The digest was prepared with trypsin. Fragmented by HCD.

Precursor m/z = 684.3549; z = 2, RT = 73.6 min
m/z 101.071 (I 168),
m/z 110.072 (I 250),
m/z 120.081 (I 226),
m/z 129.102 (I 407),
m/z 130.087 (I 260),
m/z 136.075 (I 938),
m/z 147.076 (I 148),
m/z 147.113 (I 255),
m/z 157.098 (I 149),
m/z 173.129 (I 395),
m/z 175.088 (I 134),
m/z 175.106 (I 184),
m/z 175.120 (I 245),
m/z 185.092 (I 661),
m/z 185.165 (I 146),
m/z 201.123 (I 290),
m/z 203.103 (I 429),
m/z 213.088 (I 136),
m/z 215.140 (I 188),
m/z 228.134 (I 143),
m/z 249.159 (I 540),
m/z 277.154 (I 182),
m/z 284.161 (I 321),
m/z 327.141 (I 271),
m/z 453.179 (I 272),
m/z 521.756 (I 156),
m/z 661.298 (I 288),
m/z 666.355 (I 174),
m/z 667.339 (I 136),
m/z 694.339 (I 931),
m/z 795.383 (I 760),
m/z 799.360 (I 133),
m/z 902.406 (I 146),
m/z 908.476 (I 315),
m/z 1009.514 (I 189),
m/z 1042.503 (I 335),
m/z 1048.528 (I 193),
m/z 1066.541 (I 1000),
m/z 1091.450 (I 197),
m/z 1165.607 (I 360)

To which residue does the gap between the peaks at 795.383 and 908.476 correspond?
Gap of 113.093 observed, consistent with residue mass 113.084 for leucine or isoleucine (L/I).

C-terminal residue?
That is lysine (K).

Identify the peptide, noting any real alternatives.
TTVGTITPESFSK
Assignment confidence: 0.99

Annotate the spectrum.
1066.541 → y10
694.339 → y6
795.383 → y7
185.092 → b2-H2O
203.103 → b2
129.102 → y1-H2O
173.129 → internal TV-CO
1165.607 → y11
284.161 → b3-H2O
908.476 → y8
201.123 → internal TV
130.087 → y1-NH3
147.113 → y1
120.081 → F immonium
1048.528 → y10-H2O
1009.514 → y9
215.140 → internal TI
175.106 → a2
157.098 → internal VG

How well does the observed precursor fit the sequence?
Error -2.0 ppm vs. calculated m/z 684.3563.

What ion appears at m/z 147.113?
The peak at m/z 147.113 belongs to y1, i.e. the last residue (K), charge 1+.